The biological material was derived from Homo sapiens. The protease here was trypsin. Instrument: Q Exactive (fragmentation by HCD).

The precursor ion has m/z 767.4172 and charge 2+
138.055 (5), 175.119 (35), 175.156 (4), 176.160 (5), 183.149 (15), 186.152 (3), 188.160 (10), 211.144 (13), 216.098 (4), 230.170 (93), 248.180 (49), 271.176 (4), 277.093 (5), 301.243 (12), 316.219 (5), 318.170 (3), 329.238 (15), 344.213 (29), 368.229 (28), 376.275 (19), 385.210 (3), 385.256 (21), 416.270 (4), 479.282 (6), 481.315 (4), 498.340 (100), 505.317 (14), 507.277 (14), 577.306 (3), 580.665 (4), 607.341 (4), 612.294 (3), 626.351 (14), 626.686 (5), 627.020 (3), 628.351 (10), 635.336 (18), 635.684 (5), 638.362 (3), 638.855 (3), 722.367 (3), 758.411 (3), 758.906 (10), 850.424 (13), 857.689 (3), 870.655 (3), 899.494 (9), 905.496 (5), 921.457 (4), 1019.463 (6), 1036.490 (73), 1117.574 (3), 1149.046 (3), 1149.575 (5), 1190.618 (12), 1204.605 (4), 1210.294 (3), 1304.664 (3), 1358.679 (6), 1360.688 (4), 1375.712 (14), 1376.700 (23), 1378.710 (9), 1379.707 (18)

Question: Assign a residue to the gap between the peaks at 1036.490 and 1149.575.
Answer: The peaks are 113.085 apart, matching leucine or isoleucine (L/I) with residue mass 113.084.

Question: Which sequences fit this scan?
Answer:
#1 (+229.16)-NYQSQADIPIR | 99%

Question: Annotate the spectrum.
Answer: 175.119 (y1), 183.149 (int. IP-28), 211.144 (int. IP), 216.098 (int. QS), 230.170 (whole tag), 271.176 (y2-17), 316.219 (a1), 344.213 (b1), 368.229 (y3-17), 385.256 (y3), 479.282 (a2), 481.315 (y4-17), 498.340 (y4), 507.277 (b2), 607.341 (a3), 635.336 (b3), 722.367 (b4), 758.411 (precursor-18^2), 758.906 (precursor-17^2), 850.424 (b5), 899.494 (y8), 921.457 (b6), 1019.463 (b7-17), 1036.490 (b7), 1149.575 (b8), 1190.618 (y10)

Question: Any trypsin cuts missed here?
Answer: Missed cleavages: none.

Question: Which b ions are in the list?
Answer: b1, b2, b3, b4, b5, b6, b7 and b8.